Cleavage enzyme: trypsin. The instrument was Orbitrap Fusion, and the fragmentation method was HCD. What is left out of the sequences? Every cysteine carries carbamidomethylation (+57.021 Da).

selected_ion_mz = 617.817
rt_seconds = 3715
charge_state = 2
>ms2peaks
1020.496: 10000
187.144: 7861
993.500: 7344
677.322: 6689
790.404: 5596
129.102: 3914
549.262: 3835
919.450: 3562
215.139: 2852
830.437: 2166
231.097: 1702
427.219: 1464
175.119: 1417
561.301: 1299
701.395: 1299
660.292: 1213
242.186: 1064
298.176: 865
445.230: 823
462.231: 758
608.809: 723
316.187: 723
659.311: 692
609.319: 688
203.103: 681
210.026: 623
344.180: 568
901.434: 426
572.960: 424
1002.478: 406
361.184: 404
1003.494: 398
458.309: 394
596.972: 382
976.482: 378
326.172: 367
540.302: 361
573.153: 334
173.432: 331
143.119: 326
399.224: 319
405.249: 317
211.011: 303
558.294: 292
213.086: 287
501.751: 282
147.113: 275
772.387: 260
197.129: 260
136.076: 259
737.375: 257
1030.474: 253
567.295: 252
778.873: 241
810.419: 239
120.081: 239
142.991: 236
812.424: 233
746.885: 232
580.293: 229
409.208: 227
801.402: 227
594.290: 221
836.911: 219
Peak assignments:
y1 175.119
y3 361.184
y4 462.231
y5 549.262
y6 677.322
y7 790.404
y8 919.450
y9 1020.496
y10 2+ 567.295
b2 215.139
b3 316.187
b4 445.230
y6-H2O 659.311
y6-NH3 660.292
y8-H2O 901.434
y9-H2O 1002.478
y9-H2O 2+ 501.751
y10-H2O 2+ 558.294
b2-H2O 197.129
b3-H2O 298.176
b4-H2O 427.219
b5-H2O 540.302
a2 187.144
p-H2O 2+ 608.809
int. TE-CO 203.103
int. TE-H2O 213.086
int. TE 231.097
int. LTE-H2O 326.172
int. LTE 344.180
Leading candidate: TLTEIQSTADR (confidence 99%)
Calculated mass: 1233.6201 Da
Share of listed intensity explained: 68%
Bond coverage: 9 of 10
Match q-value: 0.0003
Order taken from the database: A9-D10